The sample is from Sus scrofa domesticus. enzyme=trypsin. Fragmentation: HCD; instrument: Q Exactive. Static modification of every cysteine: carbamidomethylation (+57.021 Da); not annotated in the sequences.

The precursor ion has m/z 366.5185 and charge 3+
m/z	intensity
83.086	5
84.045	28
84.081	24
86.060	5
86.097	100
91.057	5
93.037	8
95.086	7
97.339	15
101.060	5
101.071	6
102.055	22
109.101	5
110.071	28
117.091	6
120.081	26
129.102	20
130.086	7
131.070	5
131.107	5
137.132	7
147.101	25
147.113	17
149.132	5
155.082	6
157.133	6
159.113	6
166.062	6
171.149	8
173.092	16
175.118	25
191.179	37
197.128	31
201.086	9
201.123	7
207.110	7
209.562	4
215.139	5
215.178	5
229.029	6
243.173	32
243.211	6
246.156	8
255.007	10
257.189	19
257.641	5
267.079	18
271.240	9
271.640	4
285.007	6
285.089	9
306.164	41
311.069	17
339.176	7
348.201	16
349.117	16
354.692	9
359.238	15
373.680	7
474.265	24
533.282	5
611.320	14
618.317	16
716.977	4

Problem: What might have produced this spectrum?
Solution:
1. ELM[Oxidation]PHDLAR 0.99

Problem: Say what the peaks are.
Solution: immonium E-18 = 84.045, immonium L/I = 86.097, a1 = 102.055, immonium H = 110.071, y1 = 175.118, a2 = 215.139, y2 = 246.156, y5^2 = 306.164, y6^2 = 354.692, y3 = 359.238, y4 = 474.265, y5 = 611.320

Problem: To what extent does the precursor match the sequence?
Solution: Using the theoretical m/z of 366.5185, one obtains an error of +0.1 ppm.

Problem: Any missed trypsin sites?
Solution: No, none.

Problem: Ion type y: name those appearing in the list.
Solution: y1, y2, y3, y4, y5 and y6.